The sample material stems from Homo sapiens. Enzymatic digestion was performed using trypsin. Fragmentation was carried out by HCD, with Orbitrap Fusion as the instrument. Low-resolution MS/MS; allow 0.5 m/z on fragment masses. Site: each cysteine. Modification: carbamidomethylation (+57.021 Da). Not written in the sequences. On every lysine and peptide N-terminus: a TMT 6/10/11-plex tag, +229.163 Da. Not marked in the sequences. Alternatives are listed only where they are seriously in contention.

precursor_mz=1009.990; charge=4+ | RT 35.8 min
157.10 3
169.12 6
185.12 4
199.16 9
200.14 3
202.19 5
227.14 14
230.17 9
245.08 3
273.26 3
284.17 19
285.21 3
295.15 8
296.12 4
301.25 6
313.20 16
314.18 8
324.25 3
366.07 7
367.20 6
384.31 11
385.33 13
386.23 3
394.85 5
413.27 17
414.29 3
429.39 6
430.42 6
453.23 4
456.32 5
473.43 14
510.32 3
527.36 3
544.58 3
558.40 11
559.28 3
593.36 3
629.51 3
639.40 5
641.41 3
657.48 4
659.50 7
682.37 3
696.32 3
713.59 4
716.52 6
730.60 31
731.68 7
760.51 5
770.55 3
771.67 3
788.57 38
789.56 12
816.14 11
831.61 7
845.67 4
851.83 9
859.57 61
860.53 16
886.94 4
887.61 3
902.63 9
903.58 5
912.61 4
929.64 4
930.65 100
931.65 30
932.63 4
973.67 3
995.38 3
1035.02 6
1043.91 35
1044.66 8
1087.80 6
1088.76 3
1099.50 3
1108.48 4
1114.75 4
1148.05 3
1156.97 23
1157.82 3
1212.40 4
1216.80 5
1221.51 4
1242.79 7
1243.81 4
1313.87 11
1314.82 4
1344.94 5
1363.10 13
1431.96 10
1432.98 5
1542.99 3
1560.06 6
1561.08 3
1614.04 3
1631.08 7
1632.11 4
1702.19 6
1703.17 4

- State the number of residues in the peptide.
  Residues: 34.

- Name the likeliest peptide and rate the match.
  AQETEAAPSQAPADEPEPESAAAQSQENQDTRPK
Est. probability: 99%

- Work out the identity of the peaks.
  930.65 (b7) | 859.57 (b6) | 788.57 (b5) | 1043.91 (y17 2+) | 730.60 (y4) | 931.65 (b7 isotope) | 1156.97 (y19 2+) | 860.53 (b6 isotope) | 473.43 (y2) | 1363.10 (y23 2+) | 789.56 (b5 isotope) | 1313.87 (b11) | 558.40 (b3) | 816.14 (y12 2+) | 1431.96 (y10) | 851.83 (y13 2+) | 902.63 (a7) | 731.68 (y4 isotope) | 831.61 (a6) | 1631.08 (y12) | 1242.79 (b10) | 659.50 (b4) | 1087.80 (y7) | 716.52 (y10 2+) | 429.39 (b2) | 1560.06 (y11) | 301.25 (b1) | 1432.98 (y10 isotope) | 1344.94 (y9) | 1216.80 (y8) | 760.51 (a5) | 1632.11 (y12 isotope) | 1314.82 (b11 isotope) | 713.59 (y4-NH3) | 1243.81 (b10 isotope) | 1114.75 (b9) | 912.61 (b7-H2O) | 845.67 (y5) | 770.55 (b5-H2O) | 1561.08 (y11 isotope) | 273.26 (a1) | 973.67 (y6) | 629.51 (y3) | 559.28 (b3 isotope) | 1088.76 (y7 isotope)

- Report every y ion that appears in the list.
  y2, y3, y4, y5, y6, y7, y8, y9, y10, y11, y12, y13, y17, y19 and y23.